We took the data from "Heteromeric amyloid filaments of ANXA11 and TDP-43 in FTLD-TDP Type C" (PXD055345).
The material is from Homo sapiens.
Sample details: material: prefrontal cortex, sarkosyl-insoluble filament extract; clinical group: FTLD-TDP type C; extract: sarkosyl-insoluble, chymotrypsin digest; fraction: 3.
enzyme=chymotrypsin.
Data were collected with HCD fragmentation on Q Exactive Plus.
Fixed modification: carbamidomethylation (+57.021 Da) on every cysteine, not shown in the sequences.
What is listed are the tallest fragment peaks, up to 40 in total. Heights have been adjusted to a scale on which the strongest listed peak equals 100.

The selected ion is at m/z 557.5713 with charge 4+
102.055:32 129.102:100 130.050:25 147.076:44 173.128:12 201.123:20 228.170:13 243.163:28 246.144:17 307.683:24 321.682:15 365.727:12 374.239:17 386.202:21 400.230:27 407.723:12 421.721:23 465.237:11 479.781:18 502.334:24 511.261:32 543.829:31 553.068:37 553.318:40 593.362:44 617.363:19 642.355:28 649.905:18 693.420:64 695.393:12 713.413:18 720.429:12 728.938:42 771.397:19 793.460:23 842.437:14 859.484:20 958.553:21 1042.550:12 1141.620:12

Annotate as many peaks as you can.
imm. E (102.06) | y_1-NH3 (130.05) | y_1 (147.08) | internal-SL-CO (173.13) | internal-SL (201.12) | internal-VK (228.17) | y_2 (246.14) | b_5²⁺ (321.68) | y_6²⁺ (365.73) | y_3 (374.24) | b_6²⁺ (386.20) | b_3 (400.23) | b_7²⁺ (421.72) | b_8²⁺ (465.24) | y_8²⁺ (479.78) | y_4 (502.33) | y_9²⁺ (543.83) | precursor-H2O⁴⁺ (553.07) | precursor-NH3⁴⁺ (553.32) | y_10²⁺ (593.36) | y_5 (617.36) | b_5 (642.36) | y_11²⁺ (649.91) | y_12²⁺ (693.42) | y_6-NH3 (713.41) | y_13-NH3²⁺ (720.43) | y_13²⁺ (728.94) | b_6 (771.40) | y_14²⁺ (793.46) | b_7 (842.44) | y_7 (859.48) | y_8 (958.55) | b_9 (1042.55) | b_10 (1141.62)

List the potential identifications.
RKDIEEASLVKVELDKKVQ (secure, 99%)

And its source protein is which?
Neurofilament medium polypeptide (NEFM, P07197), residues 207 to 225.

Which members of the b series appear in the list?
b3, b5, b6, b7, b8, b9 and b10.